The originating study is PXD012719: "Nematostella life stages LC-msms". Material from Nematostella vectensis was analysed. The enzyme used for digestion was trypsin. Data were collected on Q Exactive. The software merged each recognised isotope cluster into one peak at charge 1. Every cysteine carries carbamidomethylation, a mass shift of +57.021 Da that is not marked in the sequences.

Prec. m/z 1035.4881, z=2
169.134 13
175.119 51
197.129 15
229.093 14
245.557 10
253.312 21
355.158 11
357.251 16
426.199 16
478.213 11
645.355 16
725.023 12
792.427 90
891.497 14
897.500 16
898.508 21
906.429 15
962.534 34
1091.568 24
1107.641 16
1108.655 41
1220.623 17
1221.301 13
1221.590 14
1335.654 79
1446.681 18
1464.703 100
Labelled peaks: 175.119: y1+ | 197.129: b2-H2O+ | 229.093: int NN | 426.199: b4-NH3+ | 645.355: y5+ | 792.427: y6+ | 891.497: y7+ | 962.534: y8+ | 1091.568: y9+ | 1220.623: y10+ | 1335.654: y11+ | 1446.681: y12-H2O+ | 1464.703: y12+
Best hit: LTNNYEDEEAVFELIDR [confident, 99%]
Chemical formula: C90H136N22O34 | Calculated mass: 2068.9589 Da | Bond coverage: 9 of 16 | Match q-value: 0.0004 | Protein match: Phospholipid/glycerol acyltransferase domain-containing protein (NEMVEDRAFT_v1g238471, A7RI88) | Protein positions: 914-930 | Measured neutral mass: 2068.962 Da | Stretches of unproven order: L1-Y5, E13-D16